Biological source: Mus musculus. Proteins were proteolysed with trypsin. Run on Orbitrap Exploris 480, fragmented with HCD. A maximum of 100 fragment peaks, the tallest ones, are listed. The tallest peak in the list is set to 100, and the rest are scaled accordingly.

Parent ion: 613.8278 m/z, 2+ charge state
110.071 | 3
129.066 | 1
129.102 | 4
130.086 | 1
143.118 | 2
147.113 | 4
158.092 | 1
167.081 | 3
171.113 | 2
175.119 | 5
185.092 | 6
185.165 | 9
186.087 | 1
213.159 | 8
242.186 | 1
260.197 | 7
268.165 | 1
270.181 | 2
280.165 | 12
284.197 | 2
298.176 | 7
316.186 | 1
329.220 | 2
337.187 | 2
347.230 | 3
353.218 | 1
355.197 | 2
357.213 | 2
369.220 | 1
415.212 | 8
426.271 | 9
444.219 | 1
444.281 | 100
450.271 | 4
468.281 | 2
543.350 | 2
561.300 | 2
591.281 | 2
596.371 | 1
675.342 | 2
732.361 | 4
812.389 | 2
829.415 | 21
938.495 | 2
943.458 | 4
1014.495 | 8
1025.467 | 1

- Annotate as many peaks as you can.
  y8	829.42
a2	185.17
b2	213.16
y10	1014.50
y8 2+	415.21
y1	175.12
y9	943.46
y7	732.36
b3	284.20
y6	675.34
y8-NH3	812.39
y5	561.30
y1-NH3	158.09

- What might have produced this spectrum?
  VLANPGNSQ(deam)VAR, probability 90% or VLANPGN(deam)SQVAR, probability 5%
Same sequence; the site is what is uncertain.

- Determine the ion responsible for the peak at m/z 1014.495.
  That's y10 at m/z 1014.495, in other words the last 10 residues (ANPGNSQVAR), charge 1+.

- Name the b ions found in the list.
  b2 and b3.

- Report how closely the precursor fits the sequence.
  Against the calculated m/z of 613.8280, the error is -0.4 ppm.

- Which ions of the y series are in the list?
  y1, y5, y6, y7, y8, y9 and y10.